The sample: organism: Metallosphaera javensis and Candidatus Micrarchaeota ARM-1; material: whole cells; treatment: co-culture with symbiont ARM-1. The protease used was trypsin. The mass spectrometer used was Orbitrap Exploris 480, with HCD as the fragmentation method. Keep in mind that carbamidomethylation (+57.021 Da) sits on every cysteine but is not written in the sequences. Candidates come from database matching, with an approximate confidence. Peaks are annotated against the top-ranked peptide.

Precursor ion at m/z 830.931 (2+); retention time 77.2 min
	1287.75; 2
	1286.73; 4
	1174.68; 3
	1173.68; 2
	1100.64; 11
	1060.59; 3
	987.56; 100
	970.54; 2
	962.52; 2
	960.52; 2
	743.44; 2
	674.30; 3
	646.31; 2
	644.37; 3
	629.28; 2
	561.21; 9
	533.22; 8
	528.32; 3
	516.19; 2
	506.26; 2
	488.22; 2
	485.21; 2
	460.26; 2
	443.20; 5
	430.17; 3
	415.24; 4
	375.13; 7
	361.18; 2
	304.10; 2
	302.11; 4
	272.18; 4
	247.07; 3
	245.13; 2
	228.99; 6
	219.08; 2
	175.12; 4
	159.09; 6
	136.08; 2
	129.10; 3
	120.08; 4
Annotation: y4 at 460.26; y6 at 644.37; y7 at 743.44; y9 at 987.56; y10 at 1100.64; y11 at 1286.73; b4 at 375.13; b5 at 561.21; b6 at 674.30; y9-NH3 at 970.54; a5 at 533.22; a6 at 646.31; internal MD-CO at 219.08; internal PF at 245.13; internal MD at 247.07; internal DW at 302.11; internal GMD at 304.10; internal PFVAI at 528.32; immonium F at 120.08; immonium W at 159.09
Sequence: AGMDWIPFVAIAGE[+14.0157]R[+14.0157] (prob. 40%)
Neutral mass: 1659.847 Da